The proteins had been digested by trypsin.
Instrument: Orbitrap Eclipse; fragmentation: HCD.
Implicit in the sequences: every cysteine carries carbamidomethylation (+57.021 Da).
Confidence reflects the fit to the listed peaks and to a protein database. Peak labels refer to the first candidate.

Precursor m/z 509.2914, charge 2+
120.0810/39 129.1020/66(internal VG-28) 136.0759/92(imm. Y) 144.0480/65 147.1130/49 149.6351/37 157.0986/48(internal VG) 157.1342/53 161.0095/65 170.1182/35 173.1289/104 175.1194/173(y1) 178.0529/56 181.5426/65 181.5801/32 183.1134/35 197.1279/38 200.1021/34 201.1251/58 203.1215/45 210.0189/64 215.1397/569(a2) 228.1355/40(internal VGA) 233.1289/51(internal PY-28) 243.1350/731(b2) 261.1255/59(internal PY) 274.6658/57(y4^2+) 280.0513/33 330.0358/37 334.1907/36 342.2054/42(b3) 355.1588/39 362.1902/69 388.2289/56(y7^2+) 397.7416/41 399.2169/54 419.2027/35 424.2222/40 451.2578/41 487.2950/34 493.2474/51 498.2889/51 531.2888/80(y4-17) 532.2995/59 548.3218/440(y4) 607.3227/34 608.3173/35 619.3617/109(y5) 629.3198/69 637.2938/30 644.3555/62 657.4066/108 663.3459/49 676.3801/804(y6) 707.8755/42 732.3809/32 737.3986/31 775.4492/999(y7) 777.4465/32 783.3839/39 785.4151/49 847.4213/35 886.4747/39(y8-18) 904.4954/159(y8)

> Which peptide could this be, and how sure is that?
LEVGAPYLR
Probability correct: 99%